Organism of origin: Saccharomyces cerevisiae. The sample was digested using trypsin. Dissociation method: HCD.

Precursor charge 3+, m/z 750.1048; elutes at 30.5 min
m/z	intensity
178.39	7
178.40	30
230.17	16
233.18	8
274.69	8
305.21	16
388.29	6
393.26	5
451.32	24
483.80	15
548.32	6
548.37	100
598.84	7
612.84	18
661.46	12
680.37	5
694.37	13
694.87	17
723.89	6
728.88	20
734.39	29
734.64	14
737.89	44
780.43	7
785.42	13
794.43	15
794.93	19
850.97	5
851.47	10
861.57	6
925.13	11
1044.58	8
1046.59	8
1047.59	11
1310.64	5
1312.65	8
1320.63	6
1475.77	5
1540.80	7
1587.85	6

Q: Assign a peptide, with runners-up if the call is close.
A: (+304.21)-K(+304.21)NDEEYSLLPK(+304.21) [firm]

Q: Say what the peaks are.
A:
451.32: y1
548.37: y2
274.69: y2++
661.46: y3
861.57: y5
483.80: b3++
548.32: b4++
612.84: b5++
694.37: b6++
737.89: b7++
1587.85: b8
794.43: b8++
850.97: b9++
728.88: b7-H2O++
785.42: b8-H2O++
305.21: tag ion
694.87: b6++ isotope
794.93: b8++ isotope
851.47: b9++ isotope

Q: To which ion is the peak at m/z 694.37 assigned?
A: m/z 694.37 is due to b6++, that is, the first 6 residues (KNDEEY), charge 2+.